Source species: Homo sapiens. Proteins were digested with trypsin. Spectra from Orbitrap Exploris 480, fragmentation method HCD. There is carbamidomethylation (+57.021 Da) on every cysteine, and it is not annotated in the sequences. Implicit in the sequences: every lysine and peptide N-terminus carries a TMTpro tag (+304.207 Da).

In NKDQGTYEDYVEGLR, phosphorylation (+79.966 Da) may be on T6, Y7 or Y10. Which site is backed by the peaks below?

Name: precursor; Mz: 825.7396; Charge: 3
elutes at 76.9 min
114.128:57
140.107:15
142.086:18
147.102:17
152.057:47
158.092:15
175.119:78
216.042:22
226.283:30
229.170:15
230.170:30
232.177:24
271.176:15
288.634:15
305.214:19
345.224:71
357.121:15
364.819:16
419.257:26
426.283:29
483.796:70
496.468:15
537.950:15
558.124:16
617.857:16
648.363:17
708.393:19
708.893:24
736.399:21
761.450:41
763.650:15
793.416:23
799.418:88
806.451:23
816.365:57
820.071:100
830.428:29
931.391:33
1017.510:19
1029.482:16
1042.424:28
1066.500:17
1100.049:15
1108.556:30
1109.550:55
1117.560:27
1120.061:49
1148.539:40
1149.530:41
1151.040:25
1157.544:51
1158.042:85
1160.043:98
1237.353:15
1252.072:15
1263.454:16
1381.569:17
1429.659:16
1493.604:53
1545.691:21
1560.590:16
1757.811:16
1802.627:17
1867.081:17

Modified at Y10: NKDQGTYEDY[Phospho]VEGLR. Y10 accounts for y6 at 816.365, b9^2 at 830.428 and y7 at 931.391, which Y7 cannot do. The observation of y6 at 816.365, b9^2 at 830.428 and y7 at 931.391 is consistent with Y10 and inconsistent with T6.

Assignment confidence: confident, 99%
Fragment annotation: y1 (175.12); y3 (345.22); y6 (816.37); y7 (931.39); y11 (1381.57); b1 (419.26); b2^2 (426.28); b3^2 (483.80); b7^2 (708.39); b9^2 (830.43); b14^2 (1151.04); y1-NH3 (158.09); y2-NH3 (271.18); y8-H2O (1042.42); b6-H2O^2 (617.86); precursor-NH3^3 (820.07); Y(ph) immonium (216.04); cleaved tag (305.21); b7^2 M+1 (708.89)